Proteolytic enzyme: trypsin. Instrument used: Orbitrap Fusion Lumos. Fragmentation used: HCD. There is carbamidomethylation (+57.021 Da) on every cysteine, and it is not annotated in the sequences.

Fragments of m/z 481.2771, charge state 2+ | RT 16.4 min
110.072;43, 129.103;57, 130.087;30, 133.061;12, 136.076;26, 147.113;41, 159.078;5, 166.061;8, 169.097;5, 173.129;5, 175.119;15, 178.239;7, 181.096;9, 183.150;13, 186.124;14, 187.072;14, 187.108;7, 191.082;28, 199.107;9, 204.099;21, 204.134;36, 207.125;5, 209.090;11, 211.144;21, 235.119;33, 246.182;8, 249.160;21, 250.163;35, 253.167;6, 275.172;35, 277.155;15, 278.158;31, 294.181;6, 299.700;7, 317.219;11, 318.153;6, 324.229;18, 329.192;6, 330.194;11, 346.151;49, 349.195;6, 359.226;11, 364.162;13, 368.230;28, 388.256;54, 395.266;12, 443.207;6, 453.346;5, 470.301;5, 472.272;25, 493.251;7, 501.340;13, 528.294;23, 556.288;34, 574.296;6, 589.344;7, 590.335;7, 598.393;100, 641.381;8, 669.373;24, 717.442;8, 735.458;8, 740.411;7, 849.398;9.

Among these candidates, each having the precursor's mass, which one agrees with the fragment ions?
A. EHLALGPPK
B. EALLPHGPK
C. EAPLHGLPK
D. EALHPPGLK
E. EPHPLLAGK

(E)
b and y ions that find a matching peak: 1 for A, 1 for B, 1 for C, 2 for D and 11 for E.

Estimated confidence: 0.99
Annotation: y_6 598.393 | y_1-H2O 129.103 | y_4 388.256 | b_3-H2O 346.151 | immonium H 110.072 | y_1 147.113 | y_2 204.134 | y_3 275.172 | b_5-H2O 556.288 | internal-PH 235.119 | y_1-NH3 130.087 | y_7(2+) 368.230 | parent-H2O(2+) 472.272 | b_6-H2O 669.373 | internal-PL 211.144 | internal-PLL 324.229 | y_2-H2O 186.124 | b_3 364.162 | y_5 501.340 | internal-PL-CO 183.150 | internal-PLLA 395.266 | b_2-H2O 209.090 | a_2 199.107 | y_7 735.458 | b_7-H2O 740.411 | y_6(2+) 299.700 | y_2-NH3 187.108 | b_5 574.296 | b_4-H2O 443.207 | internal-PH-CO 207.125